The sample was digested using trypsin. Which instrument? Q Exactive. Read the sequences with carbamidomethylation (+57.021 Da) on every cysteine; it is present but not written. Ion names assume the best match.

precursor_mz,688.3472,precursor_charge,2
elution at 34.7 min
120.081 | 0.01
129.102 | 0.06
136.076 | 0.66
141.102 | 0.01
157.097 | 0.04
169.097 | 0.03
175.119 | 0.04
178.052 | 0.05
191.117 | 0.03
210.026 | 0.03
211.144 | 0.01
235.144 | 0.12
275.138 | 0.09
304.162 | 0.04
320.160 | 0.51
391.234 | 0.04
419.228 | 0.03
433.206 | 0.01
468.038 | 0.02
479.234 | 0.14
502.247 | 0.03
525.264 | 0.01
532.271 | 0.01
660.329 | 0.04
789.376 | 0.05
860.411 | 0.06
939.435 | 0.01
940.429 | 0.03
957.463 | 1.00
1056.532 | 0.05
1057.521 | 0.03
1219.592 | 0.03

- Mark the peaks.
  175.119: y1
304.162: y2
433.206: y3
532.271: y4
660.329: y5
789.376: y6
860.411: y7
957.463: y8
479.234: y8²⁺
1056.532: y9
1219.592: y10
157.097: b2
320.160: b3
419.228: b4
940.429: y8-NH3
129.102: a2
391.234: a4
141.102: internal-PA-CO
169.097: internal-PA
525.264: internal-PAEQV
136.076: immonium Y

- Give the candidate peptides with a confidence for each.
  {"GVYVPAEQVEER": 0.99}

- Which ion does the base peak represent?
  m/z: 957.463 | Ion: y8 | Description: the last 8 residues (PAEQVEER), charge 1+

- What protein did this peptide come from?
  Leucine--tRNA ligase (leuS, A0A9R0P7W3), residues 687 to 698.

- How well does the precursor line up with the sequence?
  theoretical_mz=688.3462; error=+1.4 ppm.